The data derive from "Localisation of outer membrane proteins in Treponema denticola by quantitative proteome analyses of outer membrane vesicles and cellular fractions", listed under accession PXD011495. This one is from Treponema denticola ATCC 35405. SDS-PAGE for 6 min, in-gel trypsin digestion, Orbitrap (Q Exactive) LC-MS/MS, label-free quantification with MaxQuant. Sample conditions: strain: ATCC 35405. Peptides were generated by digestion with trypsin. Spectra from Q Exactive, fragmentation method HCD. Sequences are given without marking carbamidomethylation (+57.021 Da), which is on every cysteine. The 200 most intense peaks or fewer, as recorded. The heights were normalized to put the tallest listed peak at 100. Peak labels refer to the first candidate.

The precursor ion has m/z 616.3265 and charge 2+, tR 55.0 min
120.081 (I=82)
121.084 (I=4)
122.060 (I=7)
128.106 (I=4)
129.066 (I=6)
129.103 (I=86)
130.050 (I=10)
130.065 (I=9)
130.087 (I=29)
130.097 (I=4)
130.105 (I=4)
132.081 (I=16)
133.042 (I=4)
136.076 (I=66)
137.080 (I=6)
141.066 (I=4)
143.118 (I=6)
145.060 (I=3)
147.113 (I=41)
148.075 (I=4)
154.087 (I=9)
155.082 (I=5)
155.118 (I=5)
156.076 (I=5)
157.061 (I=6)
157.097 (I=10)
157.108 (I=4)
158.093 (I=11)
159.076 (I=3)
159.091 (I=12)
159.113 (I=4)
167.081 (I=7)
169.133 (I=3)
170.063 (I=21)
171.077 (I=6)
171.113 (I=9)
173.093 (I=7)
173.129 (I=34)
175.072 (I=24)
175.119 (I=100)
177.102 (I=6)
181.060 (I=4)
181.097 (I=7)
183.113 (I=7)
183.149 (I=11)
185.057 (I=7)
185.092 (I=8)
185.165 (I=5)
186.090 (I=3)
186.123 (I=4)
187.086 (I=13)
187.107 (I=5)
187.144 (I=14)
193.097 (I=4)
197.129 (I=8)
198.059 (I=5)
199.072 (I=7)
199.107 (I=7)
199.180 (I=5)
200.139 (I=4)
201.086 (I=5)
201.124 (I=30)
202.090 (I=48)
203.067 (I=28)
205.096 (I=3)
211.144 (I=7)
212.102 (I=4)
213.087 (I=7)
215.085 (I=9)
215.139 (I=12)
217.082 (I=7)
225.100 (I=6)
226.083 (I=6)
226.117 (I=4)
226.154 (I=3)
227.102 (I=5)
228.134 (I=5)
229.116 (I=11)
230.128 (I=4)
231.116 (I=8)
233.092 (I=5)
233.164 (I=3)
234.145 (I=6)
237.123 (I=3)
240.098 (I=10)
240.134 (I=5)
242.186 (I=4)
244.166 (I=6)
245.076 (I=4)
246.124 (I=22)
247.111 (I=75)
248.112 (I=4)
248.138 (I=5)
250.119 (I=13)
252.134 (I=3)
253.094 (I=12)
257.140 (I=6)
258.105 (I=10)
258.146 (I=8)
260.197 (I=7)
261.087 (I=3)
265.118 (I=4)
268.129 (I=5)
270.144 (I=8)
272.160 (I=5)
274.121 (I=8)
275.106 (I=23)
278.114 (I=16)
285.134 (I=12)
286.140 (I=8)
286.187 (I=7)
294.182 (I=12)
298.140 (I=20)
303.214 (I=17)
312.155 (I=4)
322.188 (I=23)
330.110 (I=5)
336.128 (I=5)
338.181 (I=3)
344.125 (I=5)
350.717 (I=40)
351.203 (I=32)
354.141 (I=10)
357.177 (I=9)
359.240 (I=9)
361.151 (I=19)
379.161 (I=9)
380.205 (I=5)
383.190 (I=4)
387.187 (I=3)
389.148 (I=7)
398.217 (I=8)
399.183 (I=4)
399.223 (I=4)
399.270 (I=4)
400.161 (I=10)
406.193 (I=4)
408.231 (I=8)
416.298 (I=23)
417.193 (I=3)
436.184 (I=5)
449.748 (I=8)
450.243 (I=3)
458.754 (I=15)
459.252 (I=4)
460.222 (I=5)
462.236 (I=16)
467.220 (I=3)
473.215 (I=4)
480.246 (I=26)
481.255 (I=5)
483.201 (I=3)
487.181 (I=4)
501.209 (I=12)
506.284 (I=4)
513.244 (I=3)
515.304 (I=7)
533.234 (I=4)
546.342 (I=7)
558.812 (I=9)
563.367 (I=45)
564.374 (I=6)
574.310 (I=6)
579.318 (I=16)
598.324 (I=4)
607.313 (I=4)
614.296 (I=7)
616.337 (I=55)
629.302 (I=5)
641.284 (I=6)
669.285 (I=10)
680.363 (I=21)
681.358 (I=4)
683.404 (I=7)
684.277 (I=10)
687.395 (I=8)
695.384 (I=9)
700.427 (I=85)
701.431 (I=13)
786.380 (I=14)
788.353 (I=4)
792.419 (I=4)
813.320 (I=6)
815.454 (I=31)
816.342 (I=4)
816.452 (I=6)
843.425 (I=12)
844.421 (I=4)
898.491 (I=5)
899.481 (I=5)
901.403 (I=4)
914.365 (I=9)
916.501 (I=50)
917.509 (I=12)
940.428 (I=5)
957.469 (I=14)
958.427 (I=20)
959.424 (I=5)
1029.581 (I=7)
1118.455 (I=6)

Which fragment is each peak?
{"175.119": "y1 +R", "303.214": "y2 +K", "416.298": "y3 +I", "563.367": "y4 +F", "700.427": "y5 +H", "350.717": "y5++", "815.454": "y6 +D", "408.231": "y6++", "916.501": "y7 +T", "458.754": "y7++", "1029.581": "y8 +L", "558.812": "y9++ +S", "203.067": "b2 +DS", "669.285": "b6", "157.108": "y1-H2O", "158.093": "y1-NH3", "286.187": "y2-NH3", "399.270": "y3-NH3", "546.342": "y4-NH3", "683.404": "y5-NH3", "898.491": "y7-H2O", "899.481": "y7-NH3", "449.748": "y7-H2O++", "450.243": "y7-NH3++", "185.057": "b2-H2O", "298.140": "b3-H2O", "175.072": "a2", "354.141": "internal TDH", "398.217": "internal HFI", "400.161": "internal DHF", "501.209": "internal TDHF", "513.244": "internal DHFI", "120.081": "Imm-F", "121.084": "Imm-F 13C", "399.223": "internal HFI 13C", "459.252": "y7++ 13C", "564.374": "y4 13C", "701.431": "y5 13C", "816.452": "y6 13C", "917.509": "y7 13C"}

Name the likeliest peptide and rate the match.
DSLTDHFIKR
Confidence: secure
Lower-ranked matches: none

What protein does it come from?
Pyruvate ferredoxin/flavodoxin oxidoreductase family protein (TDE_0665, Q73PY0), residues 963 to 972.

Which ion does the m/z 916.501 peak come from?
The peak at m/z 916.501 comes from y7, that is, the last 7 residues (TDHFIKR), charge 1+.